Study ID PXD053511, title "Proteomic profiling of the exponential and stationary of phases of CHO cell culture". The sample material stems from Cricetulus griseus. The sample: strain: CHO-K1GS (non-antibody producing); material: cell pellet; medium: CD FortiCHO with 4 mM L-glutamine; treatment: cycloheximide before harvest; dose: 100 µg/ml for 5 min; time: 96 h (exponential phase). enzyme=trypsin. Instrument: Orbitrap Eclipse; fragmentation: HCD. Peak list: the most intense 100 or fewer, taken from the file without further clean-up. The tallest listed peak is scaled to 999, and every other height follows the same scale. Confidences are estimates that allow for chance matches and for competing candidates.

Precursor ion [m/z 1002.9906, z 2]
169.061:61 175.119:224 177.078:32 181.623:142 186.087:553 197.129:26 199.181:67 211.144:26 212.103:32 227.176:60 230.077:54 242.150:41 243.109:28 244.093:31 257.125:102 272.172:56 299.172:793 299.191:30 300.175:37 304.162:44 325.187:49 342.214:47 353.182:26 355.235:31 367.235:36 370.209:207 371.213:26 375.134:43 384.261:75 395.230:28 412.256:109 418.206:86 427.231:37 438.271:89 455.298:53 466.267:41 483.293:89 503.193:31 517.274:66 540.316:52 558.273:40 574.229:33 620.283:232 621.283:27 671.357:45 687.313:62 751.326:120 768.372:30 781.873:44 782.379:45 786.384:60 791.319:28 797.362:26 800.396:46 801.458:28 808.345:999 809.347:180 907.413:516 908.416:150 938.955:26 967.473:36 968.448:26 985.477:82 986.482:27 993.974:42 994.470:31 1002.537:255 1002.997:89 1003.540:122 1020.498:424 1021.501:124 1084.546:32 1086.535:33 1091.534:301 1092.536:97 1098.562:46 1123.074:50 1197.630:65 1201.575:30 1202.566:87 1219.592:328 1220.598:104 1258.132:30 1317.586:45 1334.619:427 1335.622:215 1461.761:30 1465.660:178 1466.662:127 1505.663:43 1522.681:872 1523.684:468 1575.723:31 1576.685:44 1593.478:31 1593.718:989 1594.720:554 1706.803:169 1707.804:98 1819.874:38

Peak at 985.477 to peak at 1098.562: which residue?
Taking the difference yields 113.085, in agreement with leucine or isoleucine (L/I), residue mass 113.084.

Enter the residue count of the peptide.
A total of 19 residues.

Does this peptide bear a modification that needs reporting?
No modification to report.

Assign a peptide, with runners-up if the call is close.
GQLIAGMDQALVGMCVNER
Match confidence: firm

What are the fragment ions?
169.06 b2-NH3, 175.12 y1, 186.09 b2, 199.18 int. LI-CO, 227.18 int. LI, 242.15 int. QL, 244.09 int. DQ, 299.17 b3, 300.18 b3 M+1, 304.16 y2, 355.24 int. QLI, 375.13 int. MDQ, 384.26 a4, 395.23 b4-NH3, 412.26 b4, 418.21 y3, 455.30 a5, 466.27 b5-NH3, 483.29 b5, 517.27 y4, 540.32 b6, 620.28 y5, 621.28 y5 M+1, 671.36 b7, 751.33 y6, 768.37 b8-H2O, 786.38 b8, 791.32 y7-NH3, 797.36 y15^2, 808.35 y7, 809.35 y7 M+1, 907.41 y8, 908.42 y8 M+1, 967.47 b10-H2O, 968.45 b10-NH3, 985.48 b10, 986.48 b10 M+1, 993.97 p-H2O^2, 994.47 p-H2O^2 M+1, 1020.50 y9, 1021.50 y9 M+1, 1091.53 y10, 1092.54 y10 M+1, 1098.56 b11, 1197.63 b12, 1201.58 y11-H2O, 1202.57 y11-NH3, 1219.59 y11, 1220.60 y11 M+1, 1317.59 y12-NH3, 1334.62 y12, 1335.62 y12 M+1, 1465.66 y13, 1466.66 y13 M+1, 1505.66 y14-NH3, 1522.68 y14, 1523.68 y14 M+1, 1575.72 y15-H2O, 1576.69 y15-NH3, 1593.72 y15, 1594.72 y15 M+1, 1706.80 y16, 1707.80 y16 M+1, 1819.87 y17

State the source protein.
peptidylprolyl isomerase (Fkbp9, G3HMQ0), residues 88 to 106.

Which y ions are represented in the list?
y1, y2, y3, y4, y5, y6, y7, y8, y9, y10, y11, y12, y13, y14, y15, y16 and y17.

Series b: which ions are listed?
b2, b3, b4, b5, b6, b7, b8, b10, b11 and b12.

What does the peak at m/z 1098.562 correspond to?
For m/z 1098.562, the assignment is b11: the first 11 residues (GQLIAGMDQAL), charge 1+.